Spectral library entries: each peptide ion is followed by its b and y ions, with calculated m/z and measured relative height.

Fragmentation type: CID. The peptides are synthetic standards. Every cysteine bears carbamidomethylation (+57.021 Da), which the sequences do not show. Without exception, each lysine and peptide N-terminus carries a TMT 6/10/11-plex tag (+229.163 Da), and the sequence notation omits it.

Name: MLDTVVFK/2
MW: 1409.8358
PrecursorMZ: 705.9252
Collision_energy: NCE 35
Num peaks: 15
361.211 220 b1
376.276 350 y1
474.295 150 b2
523.344 440 y2
525.823 10 y7(2+)
589.322 999 b3
622.413 450 y3
690.369 190 b4
721.481 130 y4
789.438 440 b5
822.529 859 y5
888.506 300 b6
937.556 240 y6
1035.575 150 b7
1050.640 240 y7

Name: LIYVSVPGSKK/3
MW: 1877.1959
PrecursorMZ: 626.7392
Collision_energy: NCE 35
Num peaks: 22
343.254 150 b1
367.270 20 y2(2+)
376.276 50 y1
410.786 30 y3(2+)
439.297 10 y4(2+)
456.338 180 b2
487.824 999 y5(2+)
537.358 90 y6(2+)
580.874 160 y7(2+)
619.402 110 b3
630.408 10 y8(2+)
711.940 320 y9(2+)
718.470 100 b4
733.534 10 y2
751.971 60 b10(2+)
768.482 330 y10(2+)
805.502 120 b5
820.566 50 y3
877.587 50 y4
904.570 70 b6
974.640 320 y5
1160.740 20 y7

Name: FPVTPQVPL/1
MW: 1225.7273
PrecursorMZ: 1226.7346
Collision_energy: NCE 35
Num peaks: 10
377.239 50 b1
474.291 10 b2
553.334 30 y5
573.360 80 b3
654.382 10 y6
674.407 390 b4
850.503 110 y8
899.519 240 b6
998.587 999 b7
1095.640 20 b8

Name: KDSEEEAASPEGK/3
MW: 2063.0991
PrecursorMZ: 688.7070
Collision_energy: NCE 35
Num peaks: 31
330.200 110 y4(2+)
351.731 140 b2(2+)
373.716 30 y5(2+)
376.276 40 y1
395.247 20 b3(2+)
433.297 140 y2
459.768 50 b4(2+)
524.290 100 b5(2+)
562.340 60 y3
587.428 10 b1
588.811 250 b6(2+)
624.330 460 b7(2+)
638.317 20 y10(2+)
659.393 999 y4
681.833 10 y11(2+)
702.455 20 b2
703.364 450 b9(2+)
746.425 220 y5
751.891 10 b10(2+)
816.412 110 b11(2+)
817.462 120 y6
844.923 20 b12(2+)
888.499 50 y7
918.530 30 b4
1017.541 20 y8
1047.572 10 b5
1146.584 20 y9
1176.615 10 b6
1318.689 40 b8
1362.659 20 y11
1405.721 30 b9

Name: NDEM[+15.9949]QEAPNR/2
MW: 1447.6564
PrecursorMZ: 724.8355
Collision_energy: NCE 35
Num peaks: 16
344.213 146 b1
386.215 191 y3
457.252 999 y4
459.240 819 b2
495.719 101 y8(2+)
553.233 11 y9(2+)
586.294 56 y5
588.283 236 b3
714.353 34 y6
861.388 67 y7
863.377 34 b5
990.431 348 y8
992.419 696 b6
1063.456 236 b7
1105.458 45 y9
1274.552 79 b9

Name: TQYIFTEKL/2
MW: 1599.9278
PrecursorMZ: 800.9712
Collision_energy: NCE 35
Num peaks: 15
331.218 90 b1
459.276 160 b2
489.360 250 y2
490.305 40 y6(2+)
618.402 110 y3
622.340 350 b3
719.450 220 y4
735.424 999 b4
866.518 500 y5
882.492 180 b5
979.603 280 y6
983.540 90 b6
1112.583 200 b7
1142.666 220 y7
1270.724 150 y8